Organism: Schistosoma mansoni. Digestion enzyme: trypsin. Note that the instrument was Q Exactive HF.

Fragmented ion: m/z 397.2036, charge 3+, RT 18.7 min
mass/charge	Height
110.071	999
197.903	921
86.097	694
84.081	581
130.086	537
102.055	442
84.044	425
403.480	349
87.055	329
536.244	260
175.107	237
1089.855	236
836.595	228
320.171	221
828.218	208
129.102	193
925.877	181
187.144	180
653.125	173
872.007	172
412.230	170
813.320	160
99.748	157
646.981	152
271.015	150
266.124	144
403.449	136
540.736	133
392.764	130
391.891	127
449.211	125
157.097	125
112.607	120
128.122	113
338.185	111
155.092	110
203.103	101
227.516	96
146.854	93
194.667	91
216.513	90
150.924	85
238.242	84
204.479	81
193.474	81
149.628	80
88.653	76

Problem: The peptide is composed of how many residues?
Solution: It contains 9 residues.

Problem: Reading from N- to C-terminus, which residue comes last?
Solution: Lysine (K).

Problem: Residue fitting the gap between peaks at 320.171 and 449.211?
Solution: The distance between the peaks is 129.040, which fits the residue mass of glutamate (E), 129.043.

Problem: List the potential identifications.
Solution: RYESELHQK, very likely, 90%

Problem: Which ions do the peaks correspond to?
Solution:
m/z 84.044: imm. E-18
m/z 84.081: imm. K-17
m/z 86.097: imm. L/I
m/z 102.055: imm. E
m/z 110.071: imm. H
m/z 129.102: y1-18
m/z 130.086: y1-17
m/z 320.171: b2
m/z 412.230: y3
m/z 449.211: b3
m/z 536.244: b4